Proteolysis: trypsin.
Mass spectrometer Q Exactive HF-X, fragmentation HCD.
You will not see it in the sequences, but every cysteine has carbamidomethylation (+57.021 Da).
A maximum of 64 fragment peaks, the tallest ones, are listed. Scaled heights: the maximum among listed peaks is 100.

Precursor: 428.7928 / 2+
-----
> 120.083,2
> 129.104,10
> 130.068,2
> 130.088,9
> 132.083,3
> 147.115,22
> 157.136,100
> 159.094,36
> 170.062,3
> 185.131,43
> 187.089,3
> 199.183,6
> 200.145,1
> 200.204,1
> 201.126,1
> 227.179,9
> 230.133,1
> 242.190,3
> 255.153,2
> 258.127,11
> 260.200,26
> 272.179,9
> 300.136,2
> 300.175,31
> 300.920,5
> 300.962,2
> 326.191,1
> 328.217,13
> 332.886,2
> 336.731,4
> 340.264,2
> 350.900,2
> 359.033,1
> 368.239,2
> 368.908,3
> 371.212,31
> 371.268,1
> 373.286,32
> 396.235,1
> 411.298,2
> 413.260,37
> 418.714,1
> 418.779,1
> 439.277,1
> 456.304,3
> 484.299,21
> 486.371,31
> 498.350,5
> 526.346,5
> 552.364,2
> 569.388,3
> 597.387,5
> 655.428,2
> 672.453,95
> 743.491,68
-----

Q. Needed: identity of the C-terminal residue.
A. That is lysine (K).

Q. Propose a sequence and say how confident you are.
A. LAWLLIK
Confidence: 99%
Next best: none

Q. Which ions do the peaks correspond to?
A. 129.10 is y1-H2O, 130.09 is y1-NH3, 147.12 is y1, 157.14 is a2, 159.09 is immonium W, 185.13 is b2, 199.18 is LL-CO internal, 227.18 is LL internal, 230.13 is AW-CO internal, 242.19 is y2-H2O, 258.13 is AW internal, 260.20 is y2, 272.18 is WL-CO internal, 300.18 is WL internal, 328.22 is y5-NH3++, 336.73 is y5++, 340.26 is LLI internal, 371.21 is b3, 373.29 is y3, 413.26 is WLL internal, 456.30 is a4, 484.30 is b4, 486.37 is y4, 526.35 is WLLI internal, 569.39 is a5, 597.39 is b5, 655.43 is y5-NH3, 672.45 is y5, 743.49 is y6

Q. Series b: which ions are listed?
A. b2, b3, b4 and b5.